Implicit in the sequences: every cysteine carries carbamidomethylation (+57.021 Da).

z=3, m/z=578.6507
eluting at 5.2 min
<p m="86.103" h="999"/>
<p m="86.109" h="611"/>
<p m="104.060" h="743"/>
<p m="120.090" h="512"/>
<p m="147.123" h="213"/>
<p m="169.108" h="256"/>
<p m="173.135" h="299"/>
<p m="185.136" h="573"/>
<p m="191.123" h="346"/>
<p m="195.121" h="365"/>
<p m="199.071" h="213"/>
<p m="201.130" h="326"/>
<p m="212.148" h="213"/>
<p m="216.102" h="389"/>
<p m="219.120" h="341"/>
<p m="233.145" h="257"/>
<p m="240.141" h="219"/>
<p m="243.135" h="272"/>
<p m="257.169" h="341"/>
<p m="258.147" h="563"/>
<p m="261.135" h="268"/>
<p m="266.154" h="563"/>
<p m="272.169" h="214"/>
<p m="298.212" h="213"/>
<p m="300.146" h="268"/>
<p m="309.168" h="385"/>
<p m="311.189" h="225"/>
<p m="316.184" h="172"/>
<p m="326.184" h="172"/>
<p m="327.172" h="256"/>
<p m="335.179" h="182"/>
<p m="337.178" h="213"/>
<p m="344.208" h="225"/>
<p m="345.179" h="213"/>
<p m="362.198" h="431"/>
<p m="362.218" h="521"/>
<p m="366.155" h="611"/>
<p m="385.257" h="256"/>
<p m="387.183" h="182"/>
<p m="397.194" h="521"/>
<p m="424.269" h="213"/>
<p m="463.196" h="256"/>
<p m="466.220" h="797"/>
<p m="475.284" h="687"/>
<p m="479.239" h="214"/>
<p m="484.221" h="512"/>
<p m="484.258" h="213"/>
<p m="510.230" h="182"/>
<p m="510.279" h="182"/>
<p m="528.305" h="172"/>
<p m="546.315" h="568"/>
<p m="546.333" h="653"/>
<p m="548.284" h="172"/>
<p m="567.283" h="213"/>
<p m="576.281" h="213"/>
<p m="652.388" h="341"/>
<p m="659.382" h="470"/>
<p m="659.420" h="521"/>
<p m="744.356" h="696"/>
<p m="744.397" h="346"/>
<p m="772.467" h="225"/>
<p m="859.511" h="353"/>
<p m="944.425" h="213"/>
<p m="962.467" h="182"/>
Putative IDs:
- AFM(ox)LPPAMSLIALSQK	confident
Modifications: oxidation on M3
Molecular formula: C79H132N18O21S2
Calculated monoisotopic mass: 1732.9256 Da
Precursor mass error: +2.7 ppm
Cleavages seen: 8 of 15
Taxon: Helicobacter pylori
Precursor neutral mass: 1732.930 Da
Explained peaks: 362.198 y3, 475.284 y4, 546.333 y5, 659.420 y6, 859.511 y8, 366.155 b3, 479.239 b4, 576.281 b5, 258.147 y2-NH3, 345.179 y3-NH3, 528.305 y5-H2O, 944.425 b9-H2O, 298.212 int. LIA, 397.194 int. PPAM, 484.221 int. PPAMS

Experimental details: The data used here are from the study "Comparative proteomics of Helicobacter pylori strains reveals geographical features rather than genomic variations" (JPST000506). Sample details: organism: Helicobacter pylori. Digest: trypsin.